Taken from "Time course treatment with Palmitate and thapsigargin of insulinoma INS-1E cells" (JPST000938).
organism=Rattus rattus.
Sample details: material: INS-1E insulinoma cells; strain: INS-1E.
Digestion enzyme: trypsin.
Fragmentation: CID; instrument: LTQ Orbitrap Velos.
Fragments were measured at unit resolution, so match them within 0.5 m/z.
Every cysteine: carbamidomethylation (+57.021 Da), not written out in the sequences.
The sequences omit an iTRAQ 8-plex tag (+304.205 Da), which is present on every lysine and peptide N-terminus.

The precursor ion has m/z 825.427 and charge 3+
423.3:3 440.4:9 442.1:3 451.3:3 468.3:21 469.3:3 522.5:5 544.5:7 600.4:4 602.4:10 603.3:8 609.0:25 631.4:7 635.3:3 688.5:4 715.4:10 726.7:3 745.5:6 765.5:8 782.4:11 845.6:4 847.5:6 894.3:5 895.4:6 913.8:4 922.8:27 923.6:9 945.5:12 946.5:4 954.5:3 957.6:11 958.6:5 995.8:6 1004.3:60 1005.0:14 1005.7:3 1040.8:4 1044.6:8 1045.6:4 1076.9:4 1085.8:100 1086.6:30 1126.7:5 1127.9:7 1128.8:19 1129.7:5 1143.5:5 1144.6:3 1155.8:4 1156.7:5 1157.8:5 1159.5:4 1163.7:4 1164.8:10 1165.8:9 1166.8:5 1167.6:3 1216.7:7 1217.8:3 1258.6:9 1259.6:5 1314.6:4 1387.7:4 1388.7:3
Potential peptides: {"YYGGAEVVDEIELLCQRR": "99%"}
Mods: only the fixed ones; Calculated monoisotopic mass: 2473.2578 Da; Cleavages seen: 8 of 17; Residues whose order the peaks leave open: A5-E6, V8-D9, I11-E12, L13-R18
Interpreted peaks: 845.6 y6 | 423.3 y6^2+ | 1216.7 y9 +EIE | 609.0 y9^2+ | 765.5 y12^2+ +VVD | 922.8 y16^2+ | 1004.3 y17^2+ +Y | 468.3 b1 +Y | 631.4 b2 +Y | 745.5 b4 +GG | 945.5 b6 +AE | 1044.6 b7 +V | 1258.6 b9 +VD | 1387.7 b10 +E | 602.4 y4-17 | 715.4 y5-17 | 957.6 y7-17 | 1314.6 y10-17 | 440.4 a1 | 469.3 b1 M+1 | 946.5 b6 M+1 | 958.6 y7-17 M+1 | 1045.6 b7 M+1 | 1217.8 y9 M+1 | 1259.6 b9 M+1 | 1388.7 b10 M+1